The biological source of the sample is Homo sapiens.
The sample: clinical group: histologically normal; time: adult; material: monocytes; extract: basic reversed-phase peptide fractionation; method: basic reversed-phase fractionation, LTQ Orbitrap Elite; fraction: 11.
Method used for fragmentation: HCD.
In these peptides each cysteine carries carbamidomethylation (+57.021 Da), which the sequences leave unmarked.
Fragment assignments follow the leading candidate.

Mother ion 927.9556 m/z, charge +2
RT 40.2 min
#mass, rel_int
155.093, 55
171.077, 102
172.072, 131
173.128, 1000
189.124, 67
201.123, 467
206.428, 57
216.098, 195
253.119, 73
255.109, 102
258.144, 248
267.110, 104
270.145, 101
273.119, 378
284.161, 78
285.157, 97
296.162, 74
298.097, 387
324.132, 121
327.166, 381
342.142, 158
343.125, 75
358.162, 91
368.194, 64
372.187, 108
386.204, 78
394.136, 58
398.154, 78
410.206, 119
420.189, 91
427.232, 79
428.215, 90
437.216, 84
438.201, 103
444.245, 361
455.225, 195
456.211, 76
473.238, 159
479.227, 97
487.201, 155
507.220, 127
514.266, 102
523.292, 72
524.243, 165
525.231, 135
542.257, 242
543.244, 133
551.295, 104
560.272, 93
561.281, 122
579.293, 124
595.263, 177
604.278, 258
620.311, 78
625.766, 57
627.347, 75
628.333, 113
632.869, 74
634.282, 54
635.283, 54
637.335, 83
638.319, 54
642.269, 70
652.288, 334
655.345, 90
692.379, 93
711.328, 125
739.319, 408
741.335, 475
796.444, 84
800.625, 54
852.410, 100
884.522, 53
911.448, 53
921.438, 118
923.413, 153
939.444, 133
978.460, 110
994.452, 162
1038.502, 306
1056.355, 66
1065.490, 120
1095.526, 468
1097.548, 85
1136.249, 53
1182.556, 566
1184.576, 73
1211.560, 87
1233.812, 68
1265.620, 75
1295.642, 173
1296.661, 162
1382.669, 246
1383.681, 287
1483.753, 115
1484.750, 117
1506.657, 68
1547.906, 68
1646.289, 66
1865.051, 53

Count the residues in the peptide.
Peptide length = 19 residues.

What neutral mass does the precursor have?
Take the m/z, subtract 1.00728, multiply what remains by 2, and you get 1853.897 Da.

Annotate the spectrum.
189.124,y2
444.245,y5
604.278,y6
741.335,y7
1038.502,y10
1095.526,y11
1182.556,y12
1295.642,y13
1382.669,y14
201.123,b2
258.144,b3
372.187,b4
473.238,b5
560.272,b6
455.225,b5-H2O
456.211,b5-NH3
542.257,b6-H2O
543.244,b6-NH3
655.345,b7-H2O
1097.548,b12-NH3
173.128,a2
255.109,int. GNT-H2O
273.119,int. GNT
285.157,int. LGN
327.166,int. PSAA
386.204,int. LGNT
595.263,int. PSIHC
1383.681,y14 M+1

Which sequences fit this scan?
SLGNTSLSGPSIHCPSAAV
ID confidence: almost certain